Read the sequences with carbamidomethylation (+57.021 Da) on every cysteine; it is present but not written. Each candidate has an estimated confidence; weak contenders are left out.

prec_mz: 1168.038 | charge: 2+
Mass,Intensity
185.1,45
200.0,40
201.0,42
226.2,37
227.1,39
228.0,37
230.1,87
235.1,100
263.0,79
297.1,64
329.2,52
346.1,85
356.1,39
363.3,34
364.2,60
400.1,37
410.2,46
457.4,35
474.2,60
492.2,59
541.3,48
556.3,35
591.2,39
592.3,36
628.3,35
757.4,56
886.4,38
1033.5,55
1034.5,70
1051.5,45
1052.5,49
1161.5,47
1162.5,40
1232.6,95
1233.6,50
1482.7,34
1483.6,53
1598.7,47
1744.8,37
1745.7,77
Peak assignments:
mz,ion
226.2,y(2)
297.1,y(3)
410.2,y(4)
541.3,y(5)
628.3,y(6)
757.4,y(7)
886.4,y(8)
1033.5,y(9)
1161.5,y(10)
1232.6,y(11)
1482.7,y(13)
1744.8,y(15)
263.0,b(2)
364.2,b(3)
492.2,b(4)
591.2,b(5)
346.1,b(3)-H2O
474.2,b(4)-H2O
235.1,a(2)
1162.5,y(10) M+1
1233.6,y(11) M+1
Likeliest peptide: DFTQVFDSYAQFEESMIAAK[Label:13C(6)15N(2)]
Match probability: 99%
PTMs: a heavy SILAC label on K20 | Cleavages seen: 15 of 19 | From protein: Pre-mRNA-splicing factor SYF1 (XAB2, Q9HCS7) | Stretches of unproven order: D1-F2, F6-D7, S8-Y9, A19-K20

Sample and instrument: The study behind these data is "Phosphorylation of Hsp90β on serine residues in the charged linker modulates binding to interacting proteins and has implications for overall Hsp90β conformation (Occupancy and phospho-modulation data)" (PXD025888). In terms of species, the sample is from Homo sapiens. Tandem mass spectra were obtained on Orbitrap Fusion. Low-resolution MS/MS; allow 0.5 m/z on fragment masses.